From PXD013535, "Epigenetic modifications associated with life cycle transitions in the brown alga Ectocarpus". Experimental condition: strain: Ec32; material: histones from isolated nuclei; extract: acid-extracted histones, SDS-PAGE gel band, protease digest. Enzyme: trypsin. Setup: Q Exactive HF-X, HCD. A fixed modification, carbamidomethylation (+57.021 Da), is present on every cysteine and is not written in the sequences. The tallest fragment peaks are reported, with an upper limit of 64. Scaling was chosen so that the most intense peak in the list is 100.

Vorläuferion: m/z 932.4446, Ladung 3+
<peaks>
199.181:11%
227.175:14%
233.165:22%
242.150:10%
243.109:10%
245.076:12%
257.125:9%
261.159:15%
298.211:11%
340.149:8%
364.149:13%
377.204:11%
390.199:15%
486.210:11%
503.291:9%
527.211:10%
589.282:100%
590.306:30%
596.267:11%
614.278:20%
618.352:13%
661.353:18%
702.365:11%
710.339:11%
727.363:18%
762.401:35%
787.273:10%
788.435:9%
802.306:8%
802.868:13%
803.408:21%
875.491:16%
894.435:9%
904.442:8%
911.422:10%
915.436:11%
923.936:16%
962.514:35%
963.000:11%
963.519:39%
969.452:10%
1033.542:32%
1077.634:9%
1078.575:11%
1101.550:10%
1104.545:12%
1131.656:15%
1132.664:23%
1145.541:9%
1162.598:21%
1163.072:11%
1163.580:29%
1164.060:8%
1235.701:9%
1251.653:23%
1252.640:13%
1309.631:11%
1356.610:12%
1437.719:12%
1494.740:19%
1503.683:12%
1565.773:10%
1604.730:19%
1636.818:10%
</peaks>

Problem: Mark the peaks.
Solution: y(3)+ (390.199), y(4)+ (503.291), y(5)+ (590.306), y(6)+ (661.353), y(7)+ (762.401), y(8)+ (875.491), y(9)+ (962.514), y(10)+ (1033.542), y(11)+ (1162.598), y(12)+ (1309.631), b(2)+ (245.076), b(5)+ (614.278), b(6)+ (727.363), b(8)+ (969.452), b(3)-H2O+ (340.149), b(5)-H2O+ (596.267), b(6)-NH3+ (710.339), y(9)+ iso1 (963.519)

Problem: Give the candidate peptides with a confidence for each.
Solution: EDLQQINQQFNQM[Oxidation]EASLTASLNEK
Certainty: high
Alternative assignments: -